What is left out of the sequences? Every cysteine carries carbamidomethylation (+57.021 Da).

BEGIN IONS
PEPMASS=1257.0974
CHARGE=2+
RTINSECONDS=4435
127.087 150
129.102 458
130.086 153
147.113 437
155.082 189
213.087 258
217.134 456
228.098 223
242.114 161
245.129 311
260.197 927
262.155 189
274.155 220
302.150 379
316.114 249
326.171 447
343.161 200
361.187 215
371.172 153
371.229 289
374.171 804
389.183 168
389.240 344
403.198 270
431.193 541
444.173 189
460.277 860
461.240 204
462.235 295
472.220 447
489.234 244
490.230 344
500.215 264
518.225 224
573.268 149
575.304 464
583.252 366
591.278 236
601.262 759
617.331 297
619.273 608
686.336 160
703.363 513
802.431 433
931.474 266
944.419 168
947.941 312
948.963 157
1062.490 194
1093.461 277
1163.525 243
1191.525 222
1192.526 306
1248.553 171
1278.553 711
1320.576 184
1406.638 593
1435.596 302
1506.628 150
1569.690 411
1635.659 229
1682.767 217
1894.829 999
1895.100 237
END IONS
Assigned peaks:
y1: 147.113
y2: 260.197
y3: 389.240
y4: 460.277
y5: 575.304
y6: 703.363
y7: 802.431
y8: 931.474
b4: 343.161
b5: 490.230
b6: 619.273
y1-H2O: 129.102
y1-NH3: 130.086
y3-H2O: 371.229
y6-NH3: 686.336
b3-H2O: 228.098
b5-H2O: 472.220
b6-H2O: 601.262
a5: 462.235
a6: 591.278
int(SGP): 242.114
int(GPF): 302.150
int(DAE): 316.114
int(PDL): 326.171
int(PFE): 374.171
int(SGPF): 389.183
int(GPFE): 431.193
int(QDAE): 444.173
int(PDLY): 489.234
int(PDLYK): 617.331
Peptide: TSGPFEPDLYKSEMEVQDAELK
Estimated probability: 99%
PTMs: none; Intensity explained: 55%; Organism: Homo sapiens; Neutral mass: 2512.180 Da

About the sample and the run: Origin (species): Homo sapiens. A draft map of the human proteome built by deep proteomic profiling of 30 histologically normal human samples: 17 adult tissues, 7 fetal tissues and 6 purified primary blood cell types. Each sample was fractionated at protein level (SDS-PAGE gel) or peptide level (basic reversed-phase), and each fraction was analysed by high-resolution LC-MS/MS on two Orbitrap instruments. Conditions of this sample: clinical group: histologically normal; time: fetal; material: liver; extract: basic reversed-phase peptide fractionation; method: basic reversed-phase fractionation, LTQ Orbitrap Elite; fraction: 30. Which fragmentation method? HCD.